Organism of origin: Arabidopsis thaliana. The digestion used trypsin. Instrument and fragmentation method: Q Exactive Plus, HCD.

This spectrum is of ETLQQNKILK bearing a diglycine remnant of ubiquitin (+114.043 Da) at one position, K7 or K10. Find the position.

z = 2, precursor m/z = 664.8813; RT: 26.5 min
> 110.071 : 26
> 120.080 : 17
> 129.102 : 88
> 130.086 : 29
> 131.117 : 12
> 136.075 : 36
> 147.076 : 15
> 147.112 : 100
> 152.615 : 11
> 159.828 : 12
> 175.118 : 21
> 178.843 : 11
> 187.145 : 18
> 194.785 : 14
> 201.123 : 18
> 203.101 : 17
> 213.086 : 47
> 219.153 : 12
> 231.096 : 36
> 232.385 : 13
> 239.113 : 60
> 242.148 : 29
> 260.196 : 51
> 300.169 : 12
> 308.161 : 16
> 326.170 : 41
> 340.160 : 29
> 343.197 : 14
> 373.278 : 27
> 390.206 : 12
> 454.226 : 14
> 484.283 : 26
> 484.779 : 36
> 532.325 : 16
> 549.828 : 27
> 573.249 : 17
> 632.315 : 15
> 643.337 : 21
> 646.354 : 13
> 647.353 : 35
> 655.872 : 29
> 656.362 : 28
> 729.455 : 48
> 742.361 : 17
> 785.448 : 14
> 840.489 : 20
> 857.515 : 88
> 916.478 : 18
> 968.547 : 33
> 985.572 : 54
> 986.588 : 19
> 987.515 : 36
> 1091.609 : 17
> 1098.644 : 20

The signal assigned to y1 at 147.112, y2 at 260.196 and y3 at 373.278 is compatible with K7 and not with K10. K7 carries the modification: ETLQQNK(gg)ILK.

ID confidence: secure, 99%
Fragment assignments:
y1-H2O: 129.102
y1-NH3: 130.086
y1: 147.112
a2: 203.101
b2-H2O: 213.086
b2: 231.096
internal LQ: 242.148
y2: 260.196
b3-H2O: 326.170
internal TLQ: 343.197
y3: 373.278
b4-H2O: 454.226
y7-NH3++: 484.779
y8++: 549.828
prec-H2O++: 655.872
prec-NH3++: 656.362
y5: 729.455
y6-NH3: 840.489
y6: 857.515
y7-NH3: 968.547
y7: 985.572
y8: 1098.644